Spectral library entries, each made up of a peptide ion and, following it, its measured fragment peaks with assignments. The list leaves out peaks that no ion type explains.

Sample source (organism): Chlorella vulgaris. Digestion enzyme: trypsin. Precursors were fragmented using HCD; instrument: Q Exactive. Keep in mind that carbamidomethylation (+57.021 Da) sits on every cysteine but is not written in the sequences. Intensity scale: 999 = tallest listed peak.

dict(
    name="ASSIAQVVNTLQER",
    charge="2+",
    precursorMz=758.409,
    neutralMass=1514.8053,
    peaks={1157.63: (756, "y10"), 1140.60: (117, "y10-17"), 1086.59: (679, "y9"), 1069.56: (137, "y9-17"), 958.53: (696, "y8"), 859.46: (999, "y7"), 760.40: (544, "y6"), 646.35: (130, "y5"), 432.22: (170, "y3"), 359.19: (174, "b4"), 341.18: (269, "b4-18"), 331.20: (190, "a4"), 313.19: (222, "internal-IAQ"), 299.17: (143, "internal-AQV"), 246.11: (147, "b3"), 228.10: (591, "b3-18"), 216.10: (118, "internal-NT"), 201.12: (172, "internal-SI"), 200.10: (329, "internal-AQ"), 175.12: (325, "y1"), 173.13: (227, "internal-SI-28"), 101.07: (176, "imm(Q)")}
)
Conf.: near certain

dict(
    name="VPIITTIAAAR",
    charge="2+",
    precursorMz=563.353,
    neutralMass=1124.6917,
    peaks={1026.62: (103, "y10"), 929.58: (429, "y9"), 816.49: (999, "y8"), 703.41: (909, "y7"), 602.36: (309, "y6"), 513.82: (181, "y10(2+)"), 501.31: (146, "y5"), 388.23: (135, "y4"), 324.23: (165, "internal-PII"), 310.21: (207, "b3"), 211.14: (590, "internal-PI"), 197.13: (545, "b2"), 183.15: (707, "internal-PI-28"), 175.12: (226, "y1"), 169.13: (316, "a2")}
)
Conf.: near certain